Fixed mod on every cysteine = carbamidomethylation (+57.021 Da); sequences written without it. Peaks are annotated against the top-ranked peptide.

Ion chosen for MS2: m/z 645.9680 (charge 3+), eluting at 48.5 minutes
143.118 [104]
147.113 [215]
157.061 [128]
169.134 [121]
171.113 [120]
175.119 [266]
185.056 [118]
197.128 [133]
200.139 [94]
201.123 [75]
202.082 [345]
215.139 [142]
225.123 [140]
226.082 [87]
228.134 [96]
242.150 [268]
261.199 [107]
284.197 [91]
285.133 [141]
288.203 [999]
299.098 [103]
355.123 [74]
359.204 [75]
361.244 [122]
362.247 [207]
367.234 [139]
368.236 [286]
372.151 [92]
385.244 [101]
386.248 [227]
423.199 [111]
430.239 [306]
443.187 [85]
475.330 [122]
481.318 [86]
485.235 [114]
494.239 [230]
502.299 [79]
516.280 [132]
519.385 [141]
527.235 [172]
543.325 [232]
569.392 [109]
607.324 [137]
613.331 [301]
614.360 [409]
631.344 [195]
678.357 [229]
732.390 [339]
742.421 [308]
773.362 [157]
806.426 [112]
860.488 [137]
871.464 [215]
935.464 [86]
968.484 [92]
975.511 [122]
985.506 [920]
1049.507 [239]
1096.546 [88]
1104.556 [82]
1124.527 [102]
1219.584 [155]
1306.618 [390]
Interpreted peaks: 175.119 (y1 +R), 288.203 (y2 +L), 502.299 (y4 +VD), 631.344 (y5 +E), 732.390 (y6 +T), 860.488 (y7 +K), 975.511 (y8 +D), 1104.556 (y9 +E), 1219.584 (y10 +D), 1306.618 (y11 +S), 202.082 (b2 +SN), 613.331 (y5-H2O), 185.056 (b2-NH3), 299.098 (b3-NH3)
Hits:
1. SNNSNLSDEDKTEVDLR [99%]
Modified residues: none | Formula: C76H126N24O35 | Calculated mass: 1934.8817 Da | Mass error: +0.2 ppm | Intensity explained: 30% | Observed mass: 1934.882 Da | Order not fixed by the main ion series: S1-N2, N3-L6, V14-D15

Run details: Sample species: Schistosoma mansoni. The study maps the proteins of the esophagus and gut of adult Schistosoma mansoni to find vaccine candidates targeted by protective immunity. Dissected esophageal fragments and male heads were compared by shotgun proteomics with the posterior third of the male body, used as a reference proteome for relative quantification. Digestion of the proteins employed trypsin.